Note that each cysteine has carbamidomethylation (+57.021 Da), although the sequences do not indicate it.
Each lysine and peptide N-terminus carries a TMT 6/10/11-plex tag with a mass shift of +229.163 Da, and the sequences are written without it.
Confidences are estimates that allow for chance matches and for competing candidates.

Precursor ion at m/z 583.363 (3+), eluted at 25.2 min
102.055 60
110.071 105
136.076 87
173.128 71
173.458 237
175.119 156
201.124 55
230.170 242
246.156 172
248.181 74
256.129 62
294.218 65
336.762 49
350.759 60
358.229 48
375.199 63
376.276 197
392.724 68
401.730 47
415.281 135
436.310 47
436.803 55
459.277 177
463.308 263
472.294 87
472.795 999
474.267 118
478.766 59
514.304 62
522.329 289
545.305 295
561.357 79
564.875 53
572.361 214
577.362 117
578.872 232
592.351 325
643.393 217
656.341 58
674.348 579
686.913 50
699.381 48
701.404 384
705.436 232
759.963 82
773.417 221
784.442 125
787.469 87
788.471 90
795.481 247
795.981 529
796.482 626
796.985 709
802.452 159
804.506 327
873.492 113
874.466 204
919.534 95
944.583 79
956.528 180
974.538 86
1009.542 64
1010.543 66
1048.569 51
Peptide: KLEDVLESK
Reliability: 0.99
Mods: only the fixed ones
Backbone bonds with an ion: 8 of 8
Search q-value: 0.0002
Protein: Dynein regulatory complex subunit 4 (GAS8, O95995)
Protein positions: 405-413
Taxon: Homo sapiens
Observed mass: 1747.067 Da
Order taken from the database: none
Peak identities: imm(E) at 102.055 | intact tag at 230.170 | b1(2+) at 294.218 | b2(2+) at 350.759 | y1 at 376.276 | b3(2+) at 415.281 | y2 at 463.308 | b4(2+) at 472.795 | b5(2+) at 522.329 | prec-18(3+) at 577.362 | b6(2+) at 578.872 | y3 at 592.351 | b7(2+) at 643.393 | b8(2+) at 686.913 | y4 at 705.436 | y5 at 804.506 | y6 at 919.534 | b4 at 944.583 | y7 at 1048.569

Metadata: The sample material stems from Homo sapiens. Sample conditions: material: sperm from semen; clinical group: normal. Protein digestion was performed with trypsin. Tandem mass spectra were obtained on Orbitrap Fusion by means of HCD fragmentation.